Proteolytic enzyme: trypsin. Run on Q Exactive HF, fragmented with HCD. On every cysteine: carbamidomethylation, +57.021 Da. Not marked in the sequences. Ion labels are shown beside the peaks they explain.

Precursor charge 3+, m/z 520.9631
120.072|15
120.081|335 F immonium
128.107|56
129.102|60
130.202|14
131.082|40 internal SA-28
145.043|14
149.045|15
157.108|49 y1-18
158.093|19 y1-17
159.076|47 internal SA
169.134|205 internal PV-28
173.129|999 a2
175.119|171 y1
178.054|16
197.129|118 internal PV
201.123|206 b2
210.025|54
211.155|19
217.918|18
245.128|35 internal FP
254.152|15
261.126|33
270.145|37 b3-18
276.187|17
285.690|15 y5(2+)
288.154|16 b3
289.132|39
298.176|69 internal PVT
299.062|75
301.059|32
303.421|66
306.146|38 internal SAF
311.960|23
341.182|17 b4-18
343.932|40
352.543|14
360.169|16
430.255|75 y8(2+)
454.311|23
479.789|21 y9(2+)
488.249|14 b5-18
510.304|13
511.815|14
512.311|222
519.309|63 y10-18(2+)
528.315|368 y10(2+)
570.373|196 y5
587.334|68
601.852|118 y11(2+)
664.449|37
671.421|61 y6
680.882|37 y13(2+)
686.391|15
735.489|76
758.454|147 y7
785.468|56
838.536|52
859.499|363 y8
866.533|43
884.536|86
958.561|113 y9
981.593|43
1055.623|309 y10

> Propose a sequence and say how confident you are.
TVSAFPVTSTPVKAR, probability 99%

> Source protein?
Msl-2, isoform A (Dvir\msl-2, B4LSG7), residues 487 to 501 (shared; other genes: 1).

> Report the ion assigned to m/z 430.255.
The ion at m/z 430.255 is y8(2+), corresponding to the last 8 residues (TSTPVKAR), charge 2+.